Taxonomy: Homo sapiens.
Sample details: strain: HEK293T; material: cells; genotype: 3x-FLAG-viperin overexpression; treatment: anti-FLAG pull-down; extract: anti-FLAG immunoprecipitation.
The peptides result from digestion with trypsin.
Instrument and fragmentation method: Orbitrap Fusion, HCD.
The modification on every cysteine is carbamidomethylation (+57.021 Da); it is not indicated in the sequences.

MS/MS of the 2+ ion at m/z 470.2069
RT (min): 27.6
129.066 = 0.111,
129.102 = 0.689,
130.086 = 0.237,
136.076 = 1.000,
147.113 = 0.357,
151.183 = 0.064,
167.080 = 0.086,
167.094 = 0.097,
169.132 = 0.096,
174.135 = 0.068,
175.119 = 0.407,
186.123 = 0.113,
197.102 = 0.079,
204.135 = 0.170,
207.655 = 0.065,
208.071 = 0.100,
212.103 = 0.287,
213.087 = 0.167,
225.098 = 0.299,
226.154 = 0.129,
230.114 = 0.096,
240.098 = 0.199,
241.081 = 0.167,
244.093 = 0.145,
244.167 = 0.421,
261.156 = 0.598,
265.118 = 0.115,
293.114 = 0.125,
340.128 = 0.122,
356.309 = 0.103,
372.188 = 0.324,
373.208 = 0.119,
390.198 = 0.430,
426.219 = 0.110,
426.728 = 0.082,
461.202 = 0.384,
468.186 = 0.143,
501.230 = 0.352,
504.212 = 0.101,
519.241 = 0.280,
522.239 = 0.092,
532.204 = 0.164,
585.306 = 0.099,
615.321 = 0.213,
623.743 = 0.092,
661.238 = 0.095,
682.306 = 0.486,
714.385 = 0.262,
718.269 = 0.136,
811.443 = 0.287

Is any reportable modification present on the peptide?
Modifications to report: none.

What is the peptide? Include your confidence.
QEYEEGGK
Conf.: 0.99

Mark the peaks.
147.113 [y1+], 204.135 [y2+], 261.156 [y3+], 390.198 [y4+], 519.241 [y5+], 682.306 [y6+], 129.102 [y1-H2O+], 130.086 [y1-NH3+], 186.123 [y2-H2O+], 372.188 [y4-H2O+], 501.230 [y5-H2O+], 240.098 [b2-H2O+], 241.081 [b2-NH3+], 532.204 [b4-H2O+], 718.269 [b6-H2O+], 230.114 [a2+], 461.202 [parent-H2O++], 244.093 [EGG internal], 265.118 [EY-CO internal], 293.114 [EY internal], 136.076 [imm Y]

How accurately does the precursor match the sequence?
Compared with the calculated m/z (470.2063), the error amounts to +1.2 ppm.

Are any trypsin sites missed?
The peptide contains none.

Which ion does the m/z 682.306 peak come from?
The signal at m/z 682.306 is annotated y6+: the last 6 residues (YEEGGK), charge 1+.

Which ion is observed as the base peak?
The ion observed at m/z 136.076 is imm Y. It represents the immonium ion of tyrosine.